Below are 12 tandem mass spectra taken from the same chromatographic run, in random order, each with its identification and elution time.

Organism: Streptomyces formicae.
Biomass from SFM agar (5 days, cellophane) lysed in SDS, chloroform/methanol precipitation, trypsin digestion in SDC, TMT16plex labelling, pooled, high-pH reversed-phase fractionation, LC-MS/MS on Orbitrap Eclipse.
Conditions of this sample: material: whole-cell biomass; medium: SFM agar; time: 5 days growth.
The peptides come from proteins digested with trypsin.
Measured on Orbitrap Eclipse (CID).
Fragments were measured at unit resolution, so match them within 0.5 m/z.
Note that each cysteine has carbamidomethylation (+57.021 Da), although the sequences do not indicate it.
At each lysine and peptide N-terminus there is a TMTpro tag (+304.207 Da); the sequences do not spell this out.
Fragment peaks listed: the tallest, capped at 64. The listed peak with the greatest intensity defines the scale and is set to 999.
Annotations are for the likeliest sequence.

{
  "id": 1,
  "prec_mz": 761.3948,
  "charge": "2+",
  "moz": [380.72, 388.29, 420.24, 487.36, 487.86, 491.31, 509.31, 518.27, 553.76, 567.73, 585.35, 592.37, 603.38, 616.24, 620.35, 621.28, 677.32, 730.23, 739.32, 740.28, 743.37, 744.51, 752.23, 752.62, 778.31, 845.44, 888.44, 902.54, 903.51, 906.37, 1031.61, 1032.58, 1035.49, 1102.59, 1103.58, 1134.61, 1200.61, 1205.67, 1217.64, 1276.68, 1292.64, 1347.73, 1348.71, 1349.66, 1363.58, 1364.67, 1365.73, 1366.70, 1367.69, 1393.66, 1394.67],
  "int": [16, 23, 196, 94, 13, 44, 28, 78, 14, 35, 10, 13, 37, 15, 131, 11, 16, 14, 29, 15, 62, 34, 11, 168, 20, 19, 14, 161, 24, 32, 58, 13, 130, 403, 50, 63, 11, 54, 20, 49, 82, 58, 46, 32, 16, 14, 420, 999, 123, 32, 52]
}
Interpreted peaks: 388.29 y(4)+, 487.36 y(5)+ +V, 902.54 y(9)+, 1031.61 y(10)+ +E, 1102.59 y(11)+ +A, 420.24 b(1)+ +D, 491.31 b(2)+ +A, 620.35 b(3)+ +E, 778.31 b(5)+ +GT, 906.37 b(6)+ +Q, 1035.49 b(7)+ +E, 1134.61 b(8)+ +V, 1205.67 b(9)+ +A, 1276.68 b(10)+ +A, 1347.73 b(11)+ +A, 888.44 b(6)-H2O+, 592.37 a(3)+, 752.62 precursor-H2O++, 621.28 b(3)+ isotope, 903.51 y(9)+ isotope, 1032.58 y(10)+ isotope, 1103.58 y(11)+ isotope, 1348.71 b(11)+ isotope
Top candidate: DAEGTQEVAAAR
Conf.: 0.99
Alternatives: none
Recorded at 39.6 min

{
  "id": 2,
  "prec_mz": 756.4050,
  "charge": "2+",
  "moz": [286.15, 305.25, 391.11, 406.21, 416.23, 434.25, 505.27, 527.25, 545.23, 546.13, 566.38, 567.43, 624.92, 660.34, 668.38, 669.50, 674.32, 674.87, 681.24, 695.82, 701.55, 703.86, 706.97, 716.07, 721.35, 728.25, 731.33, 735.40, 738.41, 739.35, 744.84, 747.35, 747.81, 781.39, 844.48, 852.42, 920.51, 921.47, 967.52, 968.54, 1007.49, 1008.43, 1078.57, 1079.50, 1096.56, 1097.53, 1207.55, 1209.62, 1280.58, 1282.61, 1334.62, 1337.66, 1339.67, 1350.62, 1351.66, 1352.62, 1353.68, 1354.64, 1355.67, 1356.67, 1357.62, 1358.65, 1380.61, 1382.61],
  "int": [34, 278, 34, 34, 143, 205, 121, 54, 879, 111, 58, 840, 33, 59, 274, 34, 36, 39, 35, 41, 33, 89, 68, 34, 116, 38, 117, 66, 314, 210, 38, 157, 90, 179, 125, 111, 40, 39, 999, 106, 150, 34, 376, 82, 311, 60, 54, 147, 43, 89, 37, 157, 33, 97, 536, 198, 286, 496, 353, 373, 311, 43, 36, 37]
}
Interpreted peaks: 416.23 y(3)+ +LQR, 545.23 y(4)+ +E, 660.34 y(5)+ +D, 731.33 y(6)+ +A, 844.48 y(7)+ +I, 1007.49 y(8)+ +Y, 1078.57 y(9)+ +A, 434.25 b(1)+ +E, 505.27 b(2)+ +A, 668.38 b(3)+ +Y, 781.39 b(4)+ +I, 852.42 b(5)+ +A, 967.52 b(6)+ +D, 1096.56 b(7)+ +E, 1209.62 b(8)+ +L, 1337.66 b(9)+ +Q, 286.15 y(2)-NH3+, 527.25 y(4)-H2O+, 406.21 a(1)+, 747.35 precursor-H2O++, 546.13 y(4)+ isotope, 669.50 b(3)+ isotope, 968.54 b(6)+ isotope, 1008.43 y(8)+ isotope, 1079.50 y(9)+ isotope, 1097.53 b(7)+ isotope
Top candidate: EAYIADELQR
Conf.: 0.99
Alternatives: none
Recorded at 64.0 min

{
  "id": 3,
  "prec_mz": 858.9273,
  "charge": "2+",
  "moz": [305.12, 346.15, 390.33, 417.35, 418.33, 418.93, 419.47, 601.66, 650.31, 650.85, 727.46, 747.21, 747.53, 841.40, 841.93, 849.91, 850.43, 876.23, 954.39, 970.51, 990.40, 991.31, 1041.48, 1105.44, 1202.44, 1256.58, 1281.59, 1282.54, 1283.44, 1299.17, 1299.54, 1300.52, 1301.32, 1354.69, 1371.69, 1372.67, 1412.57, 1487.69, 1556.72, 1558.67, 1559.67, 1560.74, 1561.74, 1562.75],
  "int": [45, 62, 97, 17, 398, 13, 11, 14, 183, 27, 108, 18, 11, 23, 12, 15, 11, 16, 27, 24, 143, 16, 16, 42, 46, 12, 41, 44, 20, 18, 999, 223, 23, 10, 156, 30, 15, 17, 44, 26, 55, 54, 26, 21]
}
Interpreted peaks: 346.15 y(3)+ +GNR, 990.40 y(9)+, 1105.44 y(10)+ +D, 1202.44 y(11)+ +P, 1299.54 y(12)+ +P, 650.31 y(12)++, 418.33 b(1)+ +L, 727.46 b(4)+ +PPD, 841.40 b(5)+ +N, 970.51 b(6)+ +E, 1256.58 b(9)+ +ANT, 1371.69 b(10)+ +D, 1281.59 y(12)-H2O+, 1282.54 y(12)-NH3+, 390.33 a(1)+, 991.31 y(9)+ isotope, 1283.44 y(12)-NH3+ isotope, 1300.52 y(12)+ isotope, 1372.67 b(10)+ isotope
Top candidate: LPPDNEANTDGNR
Conf.: 0.99
Alternatives: none
Recorded at 44.2 min

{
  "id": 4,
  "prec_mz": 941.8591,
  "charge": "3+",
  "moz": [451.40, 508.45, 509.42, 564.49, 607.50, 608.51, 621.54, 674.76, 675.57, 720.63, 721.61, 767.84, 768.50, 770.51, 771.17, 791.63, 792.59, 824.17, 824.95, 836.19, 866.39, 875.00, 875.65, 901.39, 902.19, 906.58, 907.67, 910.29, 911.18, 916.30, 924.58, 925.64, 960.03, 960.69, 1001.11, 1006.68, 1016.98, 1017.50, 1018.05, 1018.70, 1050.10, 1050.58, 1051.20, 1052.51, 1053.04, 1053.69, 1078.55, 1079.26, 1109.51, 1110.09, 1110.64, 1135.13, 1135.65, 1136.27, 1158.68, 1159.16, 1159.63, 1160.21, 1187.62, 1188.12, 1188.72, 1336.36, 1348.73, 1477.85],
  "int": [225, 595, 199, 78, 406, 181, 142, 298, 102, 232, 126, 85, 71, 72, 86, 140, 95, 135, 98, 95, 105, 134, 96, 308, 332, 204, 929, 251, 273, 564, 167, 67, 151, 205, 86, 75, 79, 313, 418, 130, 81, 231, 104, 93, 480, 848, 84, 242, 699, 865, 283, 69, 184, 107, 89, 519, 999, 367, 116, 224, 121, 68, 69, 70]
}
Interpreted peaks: 451.40 y(1)+ +K, 508.45 y(2)+ +G, 607.50 y(3)+ +V, 720.63 y(4)+ +L, 791.63 y(5)+ +A, 906.58 y(6)+ +D, 768.50 y(19)+++, 674.76 b(9)++, 767.84 b(11)++ +GE, 824.17 b(12)++ +L, 910.29 b(14)++ +TA, 1017.50 b(16)++ +VD, 1052.51 b(17)++ +A, 1109.51 b(18)++ +L, 1158.68 b(19)++ +V, 1187.62 b(20)++ +G, 509.42 y(2)+ isotope, 608.51 y(3)+ isotope, 721.61 y(4)+ isotope
Top candidate: TDRVELDVDGELTAVDALVGK
Conf.: 0.99
Alternatives: none
Recorded at 96.3 min

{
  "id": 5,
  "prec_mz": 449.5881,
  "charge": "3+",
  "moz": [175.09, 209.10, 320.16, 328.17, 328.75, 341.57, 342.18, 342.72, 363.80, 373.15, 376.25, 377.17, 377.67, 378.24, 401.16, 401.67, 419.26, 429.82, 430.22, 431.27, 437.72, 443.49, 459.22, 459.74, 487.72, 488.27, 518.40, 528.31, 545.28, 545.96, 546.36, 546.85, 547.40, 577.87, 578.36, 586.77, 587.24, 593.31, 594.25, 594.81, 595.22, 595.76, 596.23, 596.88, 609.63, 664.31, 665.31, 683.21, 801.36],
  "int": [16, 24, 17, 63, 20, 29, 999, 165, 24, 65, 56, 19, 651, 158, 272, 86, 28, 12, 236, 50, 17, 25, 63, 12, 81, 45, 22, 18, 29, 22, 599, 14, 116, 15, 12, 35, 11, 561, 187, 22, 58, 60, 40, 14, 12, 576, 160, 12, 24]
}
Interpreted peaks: 373.15 y(3)+ +PTR, 430.22 y(4)+ +G, 593.31 y(5)+ +Y, 664.31 y(6)+ +A, 801.36 y(7)+ +H, 401.16 y(7)++, 376.25 b(1)+ +A, 546.36 b(3)+ +AV, 342.18 b(4)++ +H, 377.67 b(5)++ +A, 459.22 b(6)++ +Y, 487.72 b(7)++ +G, 586.77 b(9)++ +PT, 419.26 a(2)+, 518.40 a(3)+, 377.17 b(1)+ isotope, 431.27 y(4)+ isotope, 594.25 y(5)+ isotope, 665.31 y(6)+ isotope
Top candidate: AAVHAYGPTR
Conf.: 0.99
Alternatives: none
Recorded at 39.5 min

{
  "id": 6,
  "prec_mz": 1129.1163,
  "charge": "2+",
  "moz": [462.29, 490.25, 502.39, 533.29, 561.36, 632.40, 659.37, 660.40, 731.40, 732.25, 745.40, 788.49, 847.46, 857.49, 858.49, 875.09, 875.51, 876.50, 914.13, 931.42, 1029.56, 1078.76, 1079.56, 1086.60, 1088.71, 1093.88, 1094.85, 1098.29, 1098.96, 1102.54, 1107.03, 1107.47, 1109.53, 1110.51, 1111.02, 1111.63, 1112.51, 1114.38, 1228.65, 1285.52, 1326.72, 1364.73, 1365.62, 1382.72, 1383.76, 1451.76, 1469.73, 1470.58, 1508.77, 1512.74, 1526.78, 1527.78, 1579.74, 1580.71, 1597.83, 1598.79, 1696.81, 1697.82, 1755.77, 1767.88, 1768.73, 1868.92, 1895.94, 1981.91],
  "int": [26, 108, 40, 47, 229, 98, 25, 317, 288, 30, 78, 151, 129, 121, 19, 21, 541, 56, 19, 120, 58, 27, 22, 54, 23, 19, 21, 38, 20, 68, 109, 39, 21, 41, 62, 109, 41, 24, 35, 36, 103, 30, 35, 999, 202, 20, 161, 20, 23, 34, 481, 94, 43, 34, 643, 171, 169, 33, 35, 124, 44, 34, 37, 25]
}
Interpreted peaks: 502.39 y(4)+, 745.40 y(6)+ +NE, 931.42 y(7)+ +W, 1228.65 y(10)+ +TPV, 1382.72 y(12)+ +PG, 1469.73 y(13)+ +S, 1526.78 y(14)+ +G, 1597.83 y(15)+ +A, 1696.81 y(16)+ +V, 1767.88 y(17)+ +A, 1895.94 y(18)+ +Q, 490.25 b(2)+ +GQ, 561.36 b(3)+ +A, 660.40 b(4)+ +V, 731.40 b(5)+ +A, 788.49 b(6)+ +G, 875.51 b(7)+ +S, 1029.56 b(9)+ +PG, 1326.72 b(12)+ +TPV, 1512.74 b(13)+ +W, 1755.77 b(15)+ +NE, 1868.92 b(16)+ +L, 1981.91 b(17)+ +L, 1109.53 y(9)-H2O+, 1110.51 y(9)-NH3+, 1364.73 y(12)-H2O+, 1365.62 y(12)-NH3+, 1451.76 y(13)-H2O+, 1508.77 y(14)-H2O+, 1579.74 y(15)-H2O+, 857.49 b(7)-H2O+, 858.49 b(7)-NH3+, 462.29 a(2)+, 533.29 a(3)+, 632.40 a(4)+, 847.46 a(7)+, 1102.54 a(10)+, 732.25 b(5)+ isotope, 876.50 b(7)+ isotope, 1383.76 y(12)+ isotope, 1470.58 y(13)+ isotope, 1527.78 y(14)+ isotope, 1598.79 y(15)+ isotope, 1697.82 y(16)+ isotope, 1768.73 y(17)+ isotope
Top candidate: GQAVAGSPGTPVWNELLTR
Conf.: 0.99
Alternatives: none
Recorded at 85.4 min

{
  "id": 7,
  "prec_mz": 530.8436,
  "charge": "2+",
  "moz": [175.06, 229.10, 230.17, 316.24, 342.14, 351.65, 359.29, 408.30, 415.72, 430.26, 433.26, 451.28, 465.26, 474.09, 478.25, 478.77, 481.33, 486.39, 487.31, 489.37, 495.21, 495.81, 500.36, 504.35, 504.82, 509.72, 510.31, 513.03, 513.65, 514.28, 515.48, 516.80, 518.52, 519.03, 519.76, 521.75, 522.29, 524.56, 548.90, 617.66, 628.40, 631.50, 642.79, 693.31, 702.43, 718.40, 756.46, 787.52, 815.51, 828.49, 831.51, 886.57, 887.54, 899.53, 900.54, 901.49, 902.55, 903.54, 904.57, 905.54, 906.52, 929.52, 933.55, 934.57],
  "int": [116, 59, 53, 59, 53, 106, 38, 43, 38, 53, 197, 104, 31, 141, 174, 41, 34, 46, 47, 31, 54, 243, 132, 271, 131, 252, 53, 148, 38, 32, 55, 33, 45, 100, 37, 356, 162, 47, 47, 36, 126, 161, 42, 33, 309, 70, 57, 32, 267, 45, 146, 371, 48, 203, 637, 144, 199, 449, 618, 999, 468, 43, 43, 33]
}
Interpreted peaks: 175.06 y(1)+ +R, 359.29 y(3)+ +IA, 430.26 y(4)+ +A, 628.40 y(6)+ +VV, 433.26 b(1)+ +Q, 631.50 b(3)+ +VV, 702.43 b(4)+ +A, 815.51 b(5)+ +I, 886.57 b(6)+ +A, 229.10 y(2)-NH3+, 342.14 y(3)-NH3+, 504.35 a(2)+, 787.52 a(5)+, 521.75 precursor-H2O++, 887.54 b(6)+ isotope
Top candidate: QVVAIAR
Conf.: 0.95
Alternatives: none
Recorded at 52.7 min

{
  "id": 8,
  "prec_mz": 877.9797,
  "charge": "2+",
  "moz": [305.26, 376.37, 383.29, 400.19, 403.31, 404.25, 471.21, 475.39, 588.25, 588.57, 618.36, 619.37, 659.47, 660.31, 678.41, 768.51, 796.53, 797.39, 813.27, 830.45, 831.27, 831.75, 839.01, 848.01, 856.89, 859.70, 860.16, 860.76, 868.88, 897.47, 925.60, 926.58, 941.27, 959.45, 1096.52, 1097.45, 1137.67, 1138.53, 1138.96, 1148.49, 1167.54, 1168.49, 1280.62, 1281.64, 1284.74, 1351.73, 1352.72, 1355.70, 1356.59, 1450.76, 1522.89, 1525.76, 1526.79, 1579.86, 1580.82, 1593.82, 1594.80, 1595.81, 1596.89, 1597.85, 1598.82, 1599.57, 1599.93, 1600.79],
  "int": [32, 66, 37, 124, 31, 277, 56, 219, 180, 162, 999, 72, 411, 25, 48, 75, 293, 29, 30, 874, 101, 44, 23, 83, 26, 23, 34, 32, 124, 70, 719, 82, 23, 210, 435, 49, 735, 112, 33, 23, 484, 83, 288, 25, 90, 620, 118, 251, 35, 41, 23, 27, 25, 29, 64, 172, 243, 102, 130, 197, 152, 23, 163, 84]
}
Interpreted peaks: 400.19 y(4)+, 471.21 y(5)+ +A, 618.36 y(6)+ +F, 830.45 y(8)+ +PD, 959.45 y(9)+ +E, 1096.52 y(10)+ +H, 1167.54 y(11)+ +A, 1280.62 y(12)+ +L, 1351.73 y(13)+ +A, 404.25 b(1)+ +V, 475.39 b(2)+ +A, 588.25 b(3)+ +L, 659.47 b(4)+ +A, 796.53 b(5)+ +H, 925.60 b(6)+ +E, 1137.67 b(8)+ +PD, 1284.74 b(9)+ +F, 1355.70 b(10)+ +A, 678.41 b(10)++, 1580.82 b(13)+ +PGA, 383.29 y(4)-NH3+, 376.37 a(1)+, 768.51 a(5)+, 897.47 a(6)+, 868.88 precursor-H2O++, 619.37 y(6)+ isotope, 660.31 b(4)+ isotope, 797.39 b(5)+ isotope, 831.27 y(8)+ isotope, 926.58 b(6)+ isotope, 1097.45 y(10)+ isotope, 1138.53 b(8)+ isotope, 1168.49 y(11)+ isotope, 1281.64 y(12)+ isotope, 1352.72 y(13)+ isotope, 1356.59 b(10)+ isotope
Top candidate: VALAHEPDFAPGAR
Conf.: 0.99
Alternatives: none
Recorded at 62.9 min

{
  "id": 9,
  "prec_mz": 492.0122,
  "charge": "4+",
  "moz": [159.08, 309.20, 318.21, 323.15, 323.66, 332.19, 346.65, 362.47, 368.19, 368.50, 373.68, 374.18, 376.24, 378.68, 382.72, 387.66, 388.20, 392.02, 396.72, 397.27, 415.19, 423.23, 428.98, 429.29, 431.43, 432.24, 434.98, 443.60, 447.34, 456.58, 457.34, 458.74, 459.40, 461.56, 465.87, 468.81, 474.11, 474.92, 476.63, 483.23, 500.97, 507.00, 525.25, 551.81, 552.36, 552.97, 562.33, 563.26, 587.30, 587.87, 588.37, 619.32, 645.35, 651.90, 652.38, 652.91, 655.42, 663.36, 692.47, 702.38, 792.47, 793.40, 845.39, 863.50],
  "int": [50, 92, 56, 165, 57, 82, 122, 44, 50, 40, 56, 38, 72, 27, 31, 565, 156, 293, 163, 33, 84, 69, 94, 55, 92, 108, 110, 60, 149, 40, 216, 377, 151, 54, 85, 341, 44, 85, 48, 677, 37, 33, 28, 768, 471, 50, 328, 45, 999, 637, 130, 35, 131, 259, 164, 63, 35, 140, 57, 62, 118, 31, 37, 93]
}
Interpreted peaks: 692.47 y(6)+, 415.19 y(7)++ +H, 458.74 y(8)++ +S, 551.81 y(9)++ +W, 587.30 y(10)++ +A, 392.02 y(10)+++, 651.90 y(11)++ +E, 434.98 y(11)+++, 702.38 y(12)++ +T, 468.81 y(12)+++, 376.24 b(1)+ +A, 447.34 b(2)+ +A, 562.33 b(3)+ +D, 663.36 b(4)+ +T, 332.19 b(4)++, 792.47 b(5)+ +E, 396.72 b(5)++, 863.50 b(6)+ +A, 432.24 b(6)++, 429.29 b(2)-H2O+, 645.35 b(4)-H2O+, 159.08 immonium W, 563.26 b(3)+ isotope, 793.40 b(5)+ isotope
Top candidate: AADTEAWSHPHVALR
Conf.: 0.99
Alternatives: none
Recorded at 57.0 min

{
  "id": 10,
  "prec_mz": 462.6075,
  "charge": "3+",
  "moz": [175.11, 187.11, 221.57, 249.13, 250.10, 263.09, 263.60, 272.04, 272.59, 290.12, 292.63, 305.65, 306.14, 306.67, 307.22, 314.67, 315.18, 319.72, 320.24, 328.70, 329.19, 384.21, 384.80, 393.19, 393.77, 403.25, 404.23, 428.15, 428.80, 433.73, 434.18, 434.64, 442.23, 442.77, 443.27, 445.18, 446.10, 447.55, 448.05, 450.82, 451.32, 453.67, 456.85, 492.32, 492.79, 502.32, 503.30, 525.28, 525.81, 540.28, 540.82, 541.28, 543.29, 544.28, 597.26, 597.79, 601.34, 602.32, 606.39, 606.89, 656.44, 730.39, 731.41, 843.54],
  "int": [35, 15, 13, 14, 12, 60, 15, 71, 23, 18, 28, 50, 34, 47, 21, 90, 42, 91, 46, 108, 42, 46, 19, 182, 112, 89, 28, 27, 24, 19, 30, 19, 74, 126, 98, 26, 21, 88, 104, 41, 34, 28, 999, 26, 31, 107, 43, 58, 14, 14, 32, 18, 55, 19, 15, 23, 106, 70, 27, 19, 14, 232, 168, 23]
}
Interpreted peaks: 175.11 y(1)+ +R, 403.25 y(3)+ +ID, 502.32 y(4)+ +V, 601.34 y(5)+ +V, 730.39 y(6)+ +E, 843.54 y(7)+ +I, 442.23 b(1)+ +H, 543.29 b(2)+ +T, 656.44 b(3)+ +I, 328.70 b(3)++, 393.19 b(4)++ +E, 442.77 b(5)++ +V, 492.32 b(6)++ +V, 606.39 b(8)++ +ID, 525.28 b(2)-H2O+, 319.72 b(3)-H2O++, 456.85 precursor-H2O+++, 404.23 y(3)+ isotope, 503.30 y(4)+ isotope, 544.28 b(2)+ isotope
Top candidate: HTIEVVIDR
Conf.: 0.99
Alternatives: none
Recorded at 57.7 min

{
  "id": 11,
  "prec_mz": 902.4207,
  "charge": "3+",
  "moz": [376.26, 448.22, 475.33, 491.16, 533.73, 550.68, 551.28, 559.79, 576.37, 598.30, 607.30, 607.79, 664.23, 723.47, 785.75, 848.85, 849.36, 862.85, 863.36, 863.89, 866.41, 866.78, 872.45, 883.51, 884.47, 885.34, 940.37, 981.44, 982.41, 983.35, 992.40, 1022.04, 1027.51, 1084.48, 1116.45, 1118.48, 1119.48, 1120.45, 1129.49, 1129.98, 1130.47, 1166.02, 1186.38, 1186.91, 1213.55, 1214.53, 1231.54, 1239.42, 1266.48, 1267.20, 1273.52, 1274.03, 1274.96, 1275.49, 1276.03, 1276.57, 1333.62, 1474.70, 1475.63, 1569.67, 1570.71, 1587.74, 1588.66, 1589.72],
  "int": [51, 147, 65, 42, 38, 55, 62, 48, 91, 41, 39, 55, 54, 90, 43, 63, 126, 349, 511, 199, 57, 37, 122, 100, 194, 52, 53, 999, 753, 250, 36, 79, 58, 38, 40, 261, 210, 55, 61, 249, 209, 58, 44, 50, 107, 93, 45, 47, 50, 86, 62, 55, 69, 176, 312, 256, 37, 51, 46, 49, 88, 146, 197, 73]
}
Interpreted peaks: 448.22 y(3)+ +ICR, 664.23 y(5)+ +TD, 884.47 y(7)+ +GY, 981.44 y(8)+ +P, 1118.48 y(9)+ +H, 559.79 y(9)++, 1231.54 y(10)+ +I, 992.40 y(17)++, 1116.45 y(19)++ +TF, 376.26 b(1)+ +A, 475.33 b(2)+ +V, 576.37 b(3)+ +T, 723.47 b(4)+ +F, 1027.51 b(7)+ +CGS, 1084.48 b(8)+ +G, 1213.55 b(9)+ +E, 1474.70 b(11)+ +CT, 1587.74 b(12)+ +I, 863.36 b(13)++ +H, 1129.98 b(18)++, 883.51 b(5)+ or y(15)++, 885.34 y(7)+ isotope, 982.41 y(8)+ isotope, 1119.48 y(9)+ isotope, 1214.53 b(9)+ isotope
Top candidate: AVTFCGSGECTIHPGYTDICR
Conf.: 0.99
Alternatives: none
Recorded at 64.8 min

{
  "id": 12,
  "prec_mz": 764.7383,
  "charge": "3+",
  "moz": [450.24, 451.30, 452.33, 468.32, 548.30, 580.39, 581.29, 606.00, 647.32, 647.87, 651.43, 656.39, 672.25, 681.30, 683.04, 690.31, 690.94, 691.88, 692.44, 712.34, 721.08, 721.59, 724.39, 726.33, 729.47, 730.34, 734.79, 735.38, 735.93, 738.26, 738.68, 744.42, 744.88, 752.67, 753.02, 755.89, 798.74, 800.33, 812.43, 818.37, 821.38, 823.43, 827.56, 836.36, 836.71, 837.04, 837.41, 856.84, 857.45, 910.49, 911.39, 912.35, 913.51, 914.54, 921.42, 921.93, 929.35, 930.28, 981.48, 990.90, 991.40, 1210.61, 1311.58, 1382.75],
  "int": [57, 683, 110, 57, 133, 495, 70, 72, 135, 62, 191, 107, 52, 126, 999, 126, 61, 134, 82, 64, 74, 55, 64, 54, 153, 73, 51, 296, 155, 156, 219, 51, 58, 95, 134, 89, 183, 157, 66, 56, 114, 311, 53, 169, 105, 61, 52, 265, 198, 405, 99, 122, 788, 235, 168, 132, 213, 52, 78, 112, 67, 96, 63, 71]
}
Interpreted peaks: 451.30 y(1)+ +K, 580.39 y(2)+ +E, 651.43 y(3)+ +A, 823.43 y(5)+ +GD, 910.49 y(6)+ +S, 981.48 y(7)+ +A, 690.31 y(11)++, 468.32 b(1)+ +Y, 672.25 b(3)+ +FG, 729.47 b(4)+ +G, 800.33 b(5)+ +A, 913.51 b(6)+ +L, 1210.61 b(9)+ +PEA, 606.00 b(9)++, 1311.58 b(10)+ +T, 656.39 b(10)++, 1382.75 b(11)+ +A, 691.88 b(11)++, 735.38 b(12)++ +S, 821.38 b(14)++ +GD, 856.84 b(15)++ +A, 921.42 b(16)++ +E, 647.32 b(10)-H2O++, 683.04 b(11)-H2O++, 726.33 b(12)-H2O++, 812.43 b(14)-H2O++, 452.33 y(1)+ isotope, 581.29 y(2)+ isotope, 730.34 b(4)+ isotope, 911.39 y(6)+ isotope, 914.54 b(6)+ isotope
Top candidate: YFGGALPEATASGDAEK
Conf.: 0.99
Alternatives: none
Recorded at 73.6 min